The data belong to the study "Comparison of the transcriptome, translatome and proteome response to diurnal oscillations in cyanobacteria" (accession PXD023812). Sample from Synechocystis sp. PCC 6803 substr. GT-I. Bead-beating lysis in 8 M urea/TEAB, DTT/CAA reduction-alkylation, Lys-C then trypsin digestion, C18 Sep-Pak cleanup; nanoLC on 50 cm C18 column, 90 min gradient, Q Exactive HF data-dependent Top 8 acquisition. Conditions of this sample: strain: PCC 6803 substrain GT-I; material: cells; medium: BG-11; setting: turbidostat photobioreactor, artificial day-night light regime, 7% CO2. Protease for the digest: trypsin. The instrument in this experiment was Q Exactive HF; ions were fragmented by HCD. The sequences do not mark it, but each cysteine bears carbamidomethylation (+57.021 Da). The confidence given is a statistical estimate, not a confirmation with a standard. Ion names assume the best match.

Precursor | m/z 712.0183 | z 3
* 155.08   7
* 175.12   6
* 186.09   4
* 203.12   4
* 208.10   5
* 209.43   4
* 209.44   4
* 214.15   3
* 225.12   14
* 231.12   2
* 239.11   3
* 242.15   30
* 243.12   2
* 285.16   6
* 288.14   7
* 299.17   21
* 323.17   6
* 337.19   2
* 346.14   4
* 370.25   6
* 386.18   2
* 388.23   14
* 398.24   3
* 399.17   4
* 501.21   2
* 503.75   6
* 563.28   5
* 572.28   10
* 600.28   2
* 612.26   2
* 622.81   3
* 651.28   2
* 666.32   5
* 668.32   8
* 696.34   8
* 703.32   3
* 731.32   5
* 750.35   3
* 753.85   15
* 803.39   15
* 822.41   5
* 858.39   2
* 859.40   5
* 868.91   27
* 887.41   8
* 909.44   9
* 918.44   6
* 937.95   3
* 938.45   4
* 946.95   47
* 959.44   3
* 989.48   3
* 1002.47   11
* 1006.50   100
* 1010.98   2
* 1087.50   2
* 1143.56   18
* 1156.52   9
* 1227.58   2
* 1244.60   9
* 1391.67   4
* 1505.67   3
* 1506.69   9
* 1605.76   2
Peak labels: 175.12 [y1 +R], 388.23 [y3 +NV], 666.32 [y5 +YD], 822.41 [y7 +GV], 909.44 [y8 +S], 1006.50 [y9 +P], 503.75 [y9++], 1143.56 [y10 +H], 572.28 [y10++], 1244.60 [y11 +T], 622.81 [y11++], 1391.67 [y12 +F], 696.34 [y12++], 1506.69 [y13 +D], 753.85 [y13++], 1605.76 [y14 +V], 803.39 [y14++], 868.91 [y15++ +M], 918.44 [y16++ +V], 946.95 [y17++ +G], 1010.98 [y18++ +Q], 242.15 [b2 +IQ], 299.17 [b3 +G], 398.24 [b4 +V], 563.28 [y10-H2O++], 1227.58 [y11-NH3], 937.95 [y17-H2O++], 938.45 [y17-NH3++], 1002.47 [y18-NH3++], 225.12 [b2-NH3], 214.15 [a2], 370.25 [a4], 186.09 [QG internal], 203.12 [VM-CO internal], 231.12 [VM internal], 239.11 [TH internal], 285.16 [QGV internal], 288.14 [GVM internal], 346.14 [MVD internal], 386.18 [FTH internal], 501.21 [DFTH internal]
Best hit: IQGVMVDFTHPSGVYDNVR
Confidence: 0.99
Modified residues: none | Formula: C94H144N26O29S | Precursor mass error: +0.8 ppm | Cleavages seen: 15 of 18 | Species: Synechocystis sp. | Measured neutral mass: 2133.033 Da | Order taken from the database: G13-V14, Y15-D16, N17-V18